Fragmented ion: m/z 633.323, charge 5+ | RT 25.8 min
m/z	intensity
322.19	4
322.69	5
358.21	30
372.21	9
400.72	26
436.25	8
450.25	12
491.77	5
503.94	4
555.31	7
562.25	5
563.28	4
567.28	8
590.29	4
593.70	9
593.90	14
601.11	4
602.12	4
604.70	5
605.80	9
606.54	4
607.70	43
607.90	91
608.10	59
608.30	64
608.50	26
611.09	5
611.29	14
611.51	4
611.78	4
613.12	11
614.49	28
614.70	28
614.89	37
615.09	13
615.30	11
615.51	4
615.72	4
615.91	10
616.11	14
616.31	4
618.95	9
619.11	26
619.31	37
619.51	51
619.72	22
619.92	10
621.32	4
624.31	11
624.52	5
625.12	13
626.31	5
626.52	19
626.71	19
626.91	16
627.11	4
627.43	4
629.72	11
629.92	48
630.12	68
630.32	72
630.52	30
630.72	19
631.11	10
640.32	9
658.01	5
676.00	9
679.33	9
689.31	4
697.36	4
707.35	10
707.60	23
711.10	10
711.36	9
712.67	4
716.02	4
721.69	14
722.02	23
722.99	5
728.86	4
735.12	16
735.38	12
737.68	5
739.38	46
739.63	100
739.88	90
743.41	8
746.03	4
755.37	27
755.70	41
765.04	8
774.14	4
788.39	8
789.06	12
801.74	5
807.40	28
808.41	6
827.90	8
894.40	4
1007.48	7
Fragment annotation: 827.90 -> y12(2+); 676.00 -> y16(3+); 721.69 -> y17(3+) +H; 755.37 -> y18(3+) +T; 788.39 -> y19(3+) +V; 807.40 -> y20(3+) +G; 619.11 -> y25(5+); 322.19 -> b3 +AHL; 743.41 -> b6 +RQH; 372.21 -> b6(2+); 400.72 -> b7(2+) +G; 450.25 -> b8(2+) +V; 491.77 -> b9-18(2+); 629.72 -> p-18(5+); 629.92 -> p-17(5+); 619.31 -> y25(5+)+i; 619.51 -> y25(5+)+2i; 619.72 -> y25(5+)+3i; 630.12 -> p-17(5+)+i; 630.32 -> p-17(5+)+2i; 630.52 -> p-17(5+)+3i; 722.02 -> y17(3+)+i; 755.70 -> y18(3+)+i
Putative IDs:
#1 AHLRQHGVTHSGARPFQC(cam)VRC(cam)QREFK | fairly high
Modified residues: carbamidomethylation on C18 and carbamidomethylation on C21 | Calculated monoisotopic mass: 3161.5737 Da | Matched intensity: 34% | Cleavages seen: 8 of 25 | Residues whose order the peaks leave open: H2-L3, R4-H6, S11-R14, P15-K26

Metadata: Taxon: Homo sapiens. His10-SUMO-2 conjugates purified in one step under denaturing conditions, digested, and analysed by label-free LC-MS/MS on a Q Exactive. Recorded for this sample: strain: U2OS; treatment: untreated; time: 0 h; extract: His10-SUMO-2 conjugate purification (denaturing). The digesting enzyme was trypsin. Fragmented by HCD.